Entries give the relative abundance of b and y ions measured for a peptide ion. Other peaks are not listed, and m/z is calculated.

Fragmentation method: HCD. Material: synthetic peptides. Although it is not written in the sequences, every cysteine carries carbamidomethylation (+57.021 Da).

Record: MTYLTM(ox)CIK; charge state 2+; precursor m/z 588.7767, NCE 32
668.311 : 1000 = y5, 944.458 : 790 = y7, 781.395 : 690 = y6, 233.095 : 440 = b2,
1045.506 : 330 = y8, 567.263 : 240 = y4, 420.228 : 210 = y3, 147.113 : 110 = y1,
396.159 : 100 = b3, 260.197 : 60 = y2, 391.201 : 40 = y6++, 472.733 : 40 = y7++

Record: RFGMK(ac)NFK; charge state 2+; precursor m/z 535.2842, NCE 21
923.456 : 1000 = b7, 776.387 : 930 = b6, 147.113 : 570 = y1, 662.344 : 410 = b5,
462.231 : 390 = b7++, 294.181 : 320 = y2, 388.697 : 140 = b6++, 913.460 : 140 = y7,
408.224 : 130 = y3, 492.239 : 70 = b4

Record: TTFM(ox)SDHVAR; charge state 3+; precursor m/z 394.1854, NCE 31
684.342 : 1000 = y6, 416.193 : 600 = y7++, 489.727 : 550 = y8++, 482.283 : 490 = y4,
246.156 : 320 = y2, 345.224 : 280 = y3, 241.645 : 250 = y4++, 342.675 : 250 = y6++,
831.378 : 230 = y7, 203.103 : 210 = b2, 597.310 : 180 = y5, 540.251 : 150 = y9++,
299.159 : 30 = y5++

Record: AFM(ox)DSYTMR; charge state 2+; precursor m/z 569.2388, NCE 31
772.329 : 1000 = y6, 919.365 : 650 = y7, 657.302 : 540 = y5, 219.113 : 260 = b2,
570.270 : 250 = y4, 407.207 : 190 = y3, 460.186 : 190 = y7++, 533.720 : 190 = y8++,
175.119 : 140 = y1, 306.159 : 80 = y2, 366.148 : 80 = b3, 481.175 : 20 = b4